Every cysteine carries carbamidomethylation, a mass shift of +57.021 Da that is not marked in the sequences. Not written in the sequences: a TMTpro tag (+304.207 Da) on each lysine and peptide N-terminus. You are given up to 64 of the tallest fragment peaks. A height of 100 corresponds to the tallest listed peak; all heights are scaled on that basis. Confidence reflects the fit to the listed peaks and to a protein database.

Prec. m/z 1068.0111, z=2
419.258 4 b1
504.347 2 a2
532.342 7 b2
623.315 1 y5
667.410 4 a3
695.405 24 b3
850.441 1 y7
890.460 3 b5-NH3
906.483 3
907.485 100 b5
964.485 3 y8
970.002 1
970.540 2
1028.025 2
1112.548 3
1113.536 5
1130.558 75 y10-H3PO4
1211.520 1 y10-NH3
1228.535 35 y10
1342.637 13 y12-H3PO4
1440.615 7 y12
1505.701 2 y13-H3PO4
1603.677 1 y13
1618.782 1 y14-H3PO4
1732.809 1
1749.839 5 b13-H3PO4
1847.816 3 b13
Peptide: NLYPDPS(+79.97)NNLYGDLR - 0.99
Calculated mass: 2134.0057 Da | Error: +0.9 ppm | Bond coverage: 8 of 14 | Order not shown by the fragments: P4-D5, P6-S7, N9-L10, Y11-D13, L14-R15

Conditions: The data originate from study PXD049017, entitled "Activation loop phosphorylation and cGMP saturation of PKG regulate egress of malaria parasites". Species of origin: Plasmodium falciparum 3D7. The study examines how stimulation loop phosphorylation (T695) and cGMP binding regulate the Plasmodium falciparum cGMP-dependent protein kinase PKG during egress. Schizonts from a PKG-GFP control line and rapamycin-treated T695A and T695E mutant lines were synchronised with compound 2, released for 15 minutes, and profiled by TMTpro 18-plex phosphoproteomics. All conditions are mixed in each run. Recorded for this sample: strain: 3D7; material: schizonts; treatment: compound 2 for 2 h then washout for 15 min; extract: phosphopeptides (SMOAC TiO2 and Fe-NTA), high pH reversed-phase fraction; tmt mix: PKG-GFP control, pkg T695A and pkg T695E lines (rapamycin treated), 3 biological x 2 technical replicates; fraction: 4. Digestion of the proteins employed trypsin. Precursors were fragmented using CID; instrument: Orbitrap Eclipse.